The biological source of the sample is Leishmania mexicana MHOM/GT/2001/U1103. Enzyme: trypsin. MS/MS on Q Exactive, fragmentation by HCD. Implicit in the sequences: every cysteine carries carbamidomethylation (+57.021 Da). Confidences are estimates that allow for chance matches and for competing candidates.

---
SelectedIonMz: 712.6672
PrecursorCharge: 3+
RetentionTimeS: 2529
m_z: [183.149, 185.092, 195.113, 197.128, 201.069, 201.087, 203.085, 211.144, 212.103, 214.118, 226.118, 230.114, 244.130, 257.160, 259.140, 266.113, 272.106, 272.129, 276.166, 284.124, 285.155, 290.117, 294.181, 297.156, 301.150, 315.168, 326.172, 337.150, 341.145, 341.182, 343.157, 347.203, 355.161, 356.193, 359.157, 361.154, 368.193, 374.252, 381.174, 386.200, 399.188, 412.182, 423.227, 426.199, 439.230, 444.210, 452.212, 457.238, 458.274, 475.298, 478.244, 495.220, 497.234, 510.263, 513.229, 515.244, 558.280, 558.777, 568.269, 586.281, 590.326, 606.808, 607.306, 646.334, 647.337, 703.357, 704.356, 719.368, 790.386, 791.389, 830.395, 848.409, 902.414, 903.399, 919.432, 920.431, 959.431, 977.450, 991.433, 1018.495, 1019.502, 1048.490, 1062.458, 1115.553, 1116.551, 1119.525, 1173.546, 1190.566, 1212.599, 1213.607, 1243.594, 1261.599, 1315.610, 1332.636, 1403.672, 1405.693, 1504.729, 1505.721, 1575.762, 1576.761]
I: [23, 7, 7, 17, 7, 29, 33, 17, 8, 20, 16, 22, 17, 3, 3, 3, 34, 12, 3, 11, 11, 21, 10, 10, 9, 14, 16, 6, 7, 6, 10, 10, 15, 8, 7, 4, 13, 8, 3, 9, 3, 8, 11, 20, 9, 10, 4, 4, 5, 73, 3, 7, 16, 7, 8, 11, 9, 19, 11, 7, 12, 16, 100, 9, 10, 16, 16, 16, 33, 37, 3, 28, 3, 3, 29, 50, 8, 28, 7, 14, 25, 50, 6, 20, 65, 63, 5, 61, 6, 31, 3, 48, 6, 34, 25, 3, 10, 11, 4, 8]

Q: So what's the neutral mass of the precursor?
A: By the relation M = (m/z − 1.00728) × 3, M is 2134.980 Da.

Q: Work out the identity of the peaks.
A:
ion	m/z
y3	374.252
y4	475.298
y5	590.326
y6	719.368
y7	848.409
y8	977.450
y9	1048.490
y10	1119.525
y11	1190.566
y12	1261.599
y13	1332.636
y14	1403.672
y15	1504.729
y16	1575.762
b2	203.085
b3	290.117
b4	361.154
y4-NH3	458.274
y7-H2O	830.395
y11-NH3	1173.546
y12-H2O	1243.594
y13-NH3	1315.610
b3-H2O	272.106
internal-SAA-H2O	212.103
internal-AAA	214.118
internal-ATA-H2O	226.118
internal-SAA	230.114
internal-ATA	244.130
internal-AAAA	285.155
internal-ATAA	315.168
internal-SAAE	359.157
y15 isotope	1505.721

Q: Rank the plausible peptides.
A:
1. AMSAAEATAAAAAAEEEDTRAK 99%
Apparently also in the isolation window: PLPPVESGPAAMTR, 2+, precursor 711.87. Ions: b2 211.144, y2 276.166, y4 478.244, y6 646.334, y7 703.357, y8 790.386, y9 919.432, y10 1018.495, y11 1115.553, y12 1212.599